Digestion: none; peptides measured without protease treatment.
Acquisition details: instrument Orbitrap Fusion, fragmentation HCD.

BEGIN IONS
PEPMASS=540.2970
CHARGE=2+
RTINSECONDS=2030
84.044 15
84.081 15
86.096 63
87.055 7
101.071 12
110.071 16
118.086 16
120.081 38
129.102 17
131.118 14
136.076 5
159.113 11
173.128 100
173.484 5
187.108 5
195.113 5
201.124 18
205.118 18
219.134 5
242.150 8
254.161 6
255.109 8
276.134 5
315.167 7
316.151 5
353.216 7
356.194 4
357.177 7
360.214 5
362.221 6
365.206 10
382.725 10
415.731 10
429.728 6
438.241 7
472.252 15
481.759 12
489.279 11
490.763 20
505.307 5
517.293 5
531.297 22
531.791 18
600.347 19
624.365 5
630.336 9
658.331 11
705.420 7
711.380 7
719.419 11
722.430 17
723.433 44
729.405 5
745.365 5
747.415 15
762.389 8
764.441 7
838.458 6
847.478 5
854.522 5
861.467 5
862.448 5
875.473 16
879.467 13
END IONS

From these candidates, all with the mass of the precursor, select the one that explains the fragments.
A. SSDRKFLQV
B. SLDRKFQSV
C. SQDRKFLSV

Select B (SLDRKFQSV).

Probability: 0.99
What each peak is: y1 = 118.086, y2 = 205.118, y6 = 764.441, y6++ = 382.725, y7 = 879.467, b2 = 201.124, b3 = 316.151, b4 = 472.252, b5 = 600.347, b6 = 747.415, b7 = 875.473, b7++ = 438.241, b8++ = 481.759, y2-H2O = 187.108, y3-H2O = 315.167, y7-NH3 = 862.448, b6-H2O = 729.405, b6-H2O++ = 365.206, b7-NH3++ = 429.728, a2 = 173.128, a6 = 719.419, a7 = 847.478, internal FQ = 276.134, immonium Q-NH3 = 84.044, immonium K-NH3 = 84.081, immonium L/I = 86.096, immonium Q = 101.071, immonium F = 120.081